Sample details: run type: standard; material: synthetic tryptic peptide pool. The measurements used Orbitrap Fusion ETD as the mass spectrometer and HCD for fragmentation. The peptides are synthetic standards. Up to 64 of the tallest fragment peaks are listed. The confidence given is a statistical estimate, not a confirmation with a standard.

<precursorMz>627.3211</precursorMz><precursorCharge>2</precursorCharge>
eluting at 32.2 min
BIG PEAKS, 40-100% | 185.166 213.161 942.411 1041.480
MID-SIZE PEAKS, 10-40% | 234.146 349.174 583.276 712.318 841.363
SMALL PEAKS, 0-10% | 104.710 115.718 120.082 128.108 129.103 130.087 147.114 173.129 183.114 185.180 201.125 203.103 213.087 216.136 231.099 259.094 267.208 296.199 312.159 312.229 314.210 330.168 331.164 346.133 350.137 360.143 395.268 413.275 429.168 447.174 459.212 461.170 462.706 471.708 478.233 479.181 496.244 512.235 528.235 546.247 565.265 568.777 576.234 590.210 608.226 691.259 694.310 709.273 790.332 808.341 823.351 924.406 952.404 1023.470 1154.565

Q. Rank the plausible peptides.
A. VLVTEESFDSK
Match probability: 0.99

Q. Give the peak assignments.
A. y_1+ at 147.114; y_2+ at 234.146; y_3+ at 349.174; y_4+ at 496.244; y_5+ at 583.276; y_6+ at 712.318; y_7+ at 841.363; y_8+ at 942.411; y_8++ at 471.708; y_9+ at 1041.480; y_10+ at 1154.565; b_2+ at 213.161; b_3+ at 312.229; b_4+ at 413.275; y_1-H2O+ at 129.103; y_1-NH3+ at 130.087; y_2-H2O+ at 216.136; y_3-H2O+ at 331.164; y_4-H2O+ at 478.233; y_5-H2O+ at 565.265; y_6-H2O+ at 694.310; y_7-H2O+ at 823.351; y_8-H2O+ at 924.406; y_8-H2O++ at 462.706; y_9-H2O+ at 1023.470; y_9-H2O++ at 512.235; y_10-H2O++ at 568.777; b_4-H2O+ at 395.268; a_2+ at 185.166; internal-VT-CO at 173.129; internal-VT-H2O at 183.114; internal-VT at 201.125; internal-TE-CO at 203.103; internal-TE-H2O at 213.087; internal-TE at 231.099; internal-EE at 259.094; internal-LVT-H2O at 296.199; internal-VTE-H2O at 312.159; internal-LVT at 314.210; internal-VTE at 330.168; internal-EES at 346.133; internal-SFD at 350.137; internal-TEE at 360.143; internal-TEES at 447.174; internal-VTEE at 459.212; internal-ESFD at 479.181; F immonium at 120.082

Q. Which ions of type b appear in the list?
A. b2, b3 and b4.